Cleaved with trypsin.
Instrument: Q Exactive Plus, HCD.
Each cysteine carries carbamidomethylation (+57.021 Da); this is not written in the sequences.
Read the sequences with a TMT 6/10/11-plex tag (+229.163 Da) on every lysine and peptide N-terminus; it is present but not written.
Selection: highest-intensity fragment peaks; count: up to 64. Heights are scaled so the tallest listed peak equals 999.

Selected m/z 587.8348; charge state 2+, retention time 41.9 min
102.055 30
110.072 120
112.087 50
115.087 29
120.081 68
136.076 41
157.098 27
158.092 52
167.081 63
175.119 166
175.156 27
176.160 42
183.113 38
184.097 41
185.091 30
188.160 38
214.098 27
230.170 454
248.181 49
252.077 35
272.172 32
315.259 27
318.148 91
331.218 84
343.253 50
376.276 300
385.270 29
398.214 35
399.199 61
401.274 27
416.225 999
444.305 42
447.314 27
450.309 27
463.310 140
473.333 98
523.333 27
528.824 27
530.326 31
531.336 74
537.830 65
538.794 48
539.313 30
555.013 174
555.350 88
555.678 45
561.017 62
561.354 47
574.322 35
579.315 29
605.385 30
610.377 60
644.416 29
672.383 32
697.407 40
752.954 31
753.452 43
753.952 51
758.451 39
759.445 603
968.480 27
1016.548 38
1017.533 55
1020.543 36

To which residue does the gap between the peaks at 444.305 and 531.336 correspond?
The gap equals 87.031 and corresponds to serine (S), which has a residue mass of 87.032.

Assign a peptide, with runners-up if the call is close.
1) TLSLDPSGR (near certain, 98%)

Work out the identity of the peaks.
112.087,imm(R-NH3)
157.098,PS-CO internal
158.092,y1-NH3+
167.081,PS-H2O internal
175.119,y1+
185.091,PS internal
230.170,cleaved tag
331.218,b1+
398.214,y4-H2O+
399.199,y4-NH3+
416.225,y4+
444.305,b2+
531.336,b3+
644.416,b4+
759.445,b5+

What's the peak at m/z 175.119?
m/z 175.119: y1+, the last residue (R), charge 1+.

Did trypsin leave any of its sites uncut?
Zero.